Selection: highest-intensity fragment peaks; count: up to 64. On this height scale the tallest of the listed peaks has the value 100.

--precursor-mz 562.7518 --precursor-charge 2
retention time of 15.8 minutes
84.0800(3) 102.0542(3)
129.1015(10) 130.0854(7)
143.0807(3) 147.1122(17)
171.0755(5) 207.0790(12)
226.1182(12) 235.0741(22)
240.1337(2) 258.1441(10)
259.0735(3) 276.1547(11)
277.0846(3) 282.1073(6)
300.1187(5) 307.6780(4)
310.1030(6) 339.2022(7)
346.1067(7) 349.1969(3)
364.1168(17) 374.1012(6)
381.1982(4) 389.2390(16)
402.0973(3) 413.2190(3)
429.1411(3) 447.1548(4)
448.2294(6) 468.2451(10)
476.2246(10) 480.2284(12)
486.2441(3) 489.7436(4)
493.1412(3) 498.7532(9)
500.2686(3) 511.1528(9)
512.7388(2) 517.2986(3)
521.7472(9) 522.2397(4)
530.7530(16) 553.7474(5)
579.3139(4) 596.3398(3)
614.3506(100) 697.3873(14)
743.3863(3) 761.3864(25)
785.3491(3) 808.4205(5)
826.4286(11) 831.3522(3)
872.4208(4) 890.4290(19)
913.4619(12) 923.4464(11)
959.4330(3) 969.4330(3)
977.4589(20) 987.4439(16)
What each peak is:
147.1122 → y1 +K
276.1547 → y2 +E
389.2390 → y3 +L
517.2986 → y4 +Q
614.3506 → y5 +P
307.6780 → y5²⁺
761.3864 → y6 +M(ox)
381.1982 → y6²⁺
890.4290 → y7 +E
977.4589 → y8 +S
235.0741 → b2 +M(ox)S
364.1168 → b3 +E
511.1528 → b4 +M(ox)
129.1015 → y1-H2O
130.0854 → y1-NH3
258.1441 → y2-H2O
500.2686 → y4-NH3
596.3398 → y5-H2O
697.3873 → y6-CH4SO
349.1969 → y6-CH4SO²⁺
826.4286 → y7-CH4SO
872.4208 → y7-H2O
913.4619 → y8-CH4SO
480.2284 → y8-H2O²⁺
171.0755 → b2-CH4SO
300.1187 → b3-CH4SO
346.1067 → b3-H2O
447.1548 → b4-CH4SO
493.1412 → b4-H2O
785.3491 → b7-CH4SO
207.0790 → a2
530.7530 → p-CH4SO²⁺
553.7474 → p-H2O²⁺
226.1182 → int PQ
259.0735 → int EM(ox)-H2O
277.0846 → int EM(ox)
339.2022 → int PQL
468.2451 → int PQLE
84.0800 → imm K-NH3
102.0542 → imm E
Candidates, best first: {"M(ox)SEM(ox)PQLEK": "high"}
Mods: oxidation on M1 and oxidation on M4; Theoretical neutral mass: 1123.4889 Da; Precursor mass error: +0.1 ppm; Bonds covered: 8 of 8; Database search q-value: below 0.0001; Source protein: 60S acidic ribosomal protein P0 (RPP0, A0A125YFP1); Residues: 70-78

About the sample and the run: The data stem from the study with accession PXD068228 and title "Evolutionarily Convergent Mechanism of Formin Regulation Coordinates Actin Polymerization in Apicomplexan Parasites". Biological source: Toxoplasma gondii ME49. Conditions of this sample: strain: ME49; extract: in-gel tryptic digest. Enzyme used for proteolysis: trypsin. What were the spectra measured on? Orbitrap Eclipse.